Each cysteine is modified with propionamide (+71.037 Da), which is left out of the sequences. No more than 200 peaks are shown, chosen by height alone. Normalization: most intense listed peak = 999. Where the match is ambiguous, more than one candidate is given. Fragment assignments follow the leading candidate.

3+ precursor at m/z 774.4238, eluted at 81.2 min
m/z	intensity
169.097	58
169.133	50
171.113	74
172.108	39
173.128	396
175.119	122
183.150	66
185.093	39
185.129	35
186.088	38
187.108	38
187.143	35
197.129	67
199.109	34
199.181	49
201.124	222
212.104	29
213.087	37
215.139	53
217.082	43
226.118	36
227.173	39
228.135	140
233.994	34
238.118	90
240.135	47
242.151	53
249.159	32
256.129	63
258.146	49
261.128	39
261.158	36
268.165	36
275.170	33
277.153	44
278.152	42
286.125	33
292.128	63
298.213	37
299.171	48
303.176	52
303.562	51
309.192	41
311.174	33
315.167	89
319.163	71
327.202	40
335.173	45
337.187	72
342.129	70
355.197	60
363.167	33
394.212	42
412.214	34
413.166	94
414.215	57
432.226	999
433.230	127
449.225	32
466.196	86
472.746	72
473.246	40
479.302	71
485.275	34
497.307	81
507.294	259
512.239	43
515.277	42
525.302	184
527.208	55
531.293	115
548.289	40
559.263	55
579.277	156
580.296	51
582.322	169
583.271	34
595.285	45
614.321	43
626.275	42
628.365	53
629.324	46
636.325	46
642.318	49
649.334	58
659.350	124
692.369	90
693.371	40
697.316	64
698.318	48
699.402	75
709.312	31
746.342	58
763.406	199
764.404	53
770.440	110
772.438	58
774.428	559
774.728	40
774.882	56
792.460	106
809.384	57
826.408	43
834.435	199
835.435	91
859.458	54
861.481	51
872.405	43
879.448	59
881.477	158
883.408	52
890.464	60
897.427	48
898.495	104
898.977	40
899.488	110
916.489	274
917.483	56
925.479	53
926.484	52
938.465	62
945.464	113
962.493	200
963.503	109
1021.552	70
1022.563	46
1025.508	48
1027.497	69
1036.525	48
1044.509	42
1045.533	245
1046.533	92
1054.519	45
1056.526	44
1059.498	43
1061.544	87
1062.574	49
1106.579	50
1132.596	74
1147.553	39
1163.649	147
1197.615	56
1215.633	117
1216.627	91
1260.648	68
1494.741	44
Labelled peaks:
mz,ion
278.15,y2
335.17,y3
432.23,y4
531.29,y5
659.35,y6
772.44,y7
859.46,y8
916.49,y9
1045.53,y10
1215.63,y12
898.98,y18 2+
256.13,b3
355.20,b4
412.21,b5
525.30,b6
792.46,b9
1163.65,b13
261.13,y2-NH3
414.22,y4-H2O
1197.62,y12-H2O
890.46,y18-NH3 2+
238.12,b3-H2O
337.19,b4-H2O
394.21,b5-H2O
507.29,b6-H2O
861.48,b10-H2O
228.14,a3
327.20,a4
497.31,a6
240.14,TVG-H2O internal
258.15,TVG internal
268.17,GLP internal
299.17,QGL internal
582.32,PGISVQ internal
433.23,y4 iso1
1046.53,y10 iso1
1216.63,y12 iso1
Best match: GPTVGLPGISVQGLEGSLQVPGMK
Estimated probability: 0.99
Molecular formula: C102H173N27O32S
Explained intensity: 36%
Cleavages seen: 16 of 23
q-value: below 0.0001
Source protein: AHNAK nucleoprotein (AHNAK, A0A3Q1NE82)
Species: Bos taurus
Precursor neutral mass: 2320.250 Da
Further peaks fit a co-eluting peptide: SINPDEAVAYGAAVQAAILM[Oxidation]GDK/3 at m/z 774.05, with b2 201.12, b3 315.17, y3 319.16, y4 466.20, y5 579.28, y8 834.44, b9 897.43, y9 962.49, y11 1132.60

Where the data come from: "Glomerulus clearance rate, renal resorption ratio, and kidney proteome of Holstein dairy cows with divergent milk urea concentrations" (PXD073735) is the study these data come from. The sample comes from Bos taurus. Sample conditions: strain: German Holstein; material: kidney cortex and medulla; medium: total mixed ration, 15% crude protein. Cleavage enzyme: trypsin. Mass spectrometer used: Q Exactive HF.